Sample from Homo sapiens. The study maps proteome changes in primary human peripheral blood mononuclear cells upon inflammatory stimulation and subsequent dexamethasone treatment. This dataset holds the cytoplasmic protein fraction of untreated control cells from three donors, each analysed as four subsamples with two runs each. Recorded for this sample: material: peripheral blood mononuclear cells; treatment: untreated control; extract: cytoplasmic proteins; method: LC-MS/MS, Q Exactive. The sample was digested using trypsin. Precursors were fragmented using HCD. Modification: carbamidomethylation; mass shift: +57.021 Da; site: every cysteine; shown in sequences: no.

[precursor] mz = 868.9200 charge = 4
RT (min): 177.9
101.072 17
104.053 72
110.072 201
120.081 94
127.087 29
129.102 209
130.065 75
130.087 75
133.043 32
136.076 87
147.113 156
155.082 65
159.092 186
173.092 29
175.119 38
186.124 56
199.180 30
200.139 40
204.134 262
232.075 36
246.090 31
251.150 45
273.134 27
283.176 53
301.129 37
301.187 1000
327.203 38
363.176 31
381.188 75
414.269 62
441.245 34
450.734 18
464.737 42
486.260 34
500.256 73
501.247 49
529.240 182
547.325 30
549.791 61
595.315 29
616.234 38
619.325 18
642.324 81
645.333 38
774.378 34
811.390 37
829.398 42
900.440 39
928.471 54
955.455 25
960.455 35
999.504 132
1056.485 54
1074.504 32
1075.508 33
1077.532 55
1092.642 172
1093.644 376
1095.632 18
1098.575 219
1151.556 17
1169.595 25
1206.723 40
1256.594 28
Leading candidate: KDHPFGFVAVPTKNPDGTMNLMNWECAIPGK with an M+1 precursor
Chance of being right: 70%
Competing matches: KDHPFGFVAVPTKN(deam)PDGTMNLMNWECAIPGK (prob. 5%); KDHPFGFVAVPTKNPDGTMN(deam)LMNWECAIPGK (prob. 5%)
Source protein: SUMO-conjugating enzyme UBC9 (UBE2I, P63279) | Species: Homo sapiens
Fragment ions (best match):
101.072 17 none
104.053 72 immonium M
110.072 201 immonium H
120.081 94 immonium F
127.087 29 PG-CO internal
129.102 209 y1-H2O
130.065 75 none
130.087 75 y1-NH3
133.043 32 immonium C(cam)
136.076 87 none
147.113 156 y1
155.082 65 PG internal
159.092 186 immonium W
173.092 29 none
175.119 38 none
186.124 56 y2-H2O
199.180 30 none
200.139 40 none
204.134 262 y2
232.075 36 CA internal
246.090 31 MN internal
251.150 45 none
273.134 27 NW-CO internal
283.176 53 y3-H2O
301.129 37 NW internal
301.187 1000 y3
327.203 38 PTK internal
363.176 31 b3-H2O
381.188 75 b3
414.269 62 y4
441.245 34 PTKN internal
450.734 18 none
464.737 42 b8(2+)
486.260 34 none
500.256 73 b9(2+)
501.247 49 none
529.240 182 y9-NH3(2+)
547.325 30 none
549.791 61 b10(2+)
595.315 29 none
616.234 38 none
619.325 18 PFGFVA internal
642.324 81 none
645.333 38 y6
774.378 34 y7
811.390 37 b7-H2O
829.398 42 b7
900.440 39 none
928.471 54 b8
955.455 25 none
960.455 35 y8
999.504 132 b9
1056.485 54 y9-H2O
1074.504 32 y9
1075.508 33 y9 iso1
1077.532 55 b20(2+)
1092.642 172 none
1093.644 376 none
1095.632 18 none
1098.575 219 b10
1151.556 17 none
1169.595 25 none
1206.723 40 none
1256.594 28 none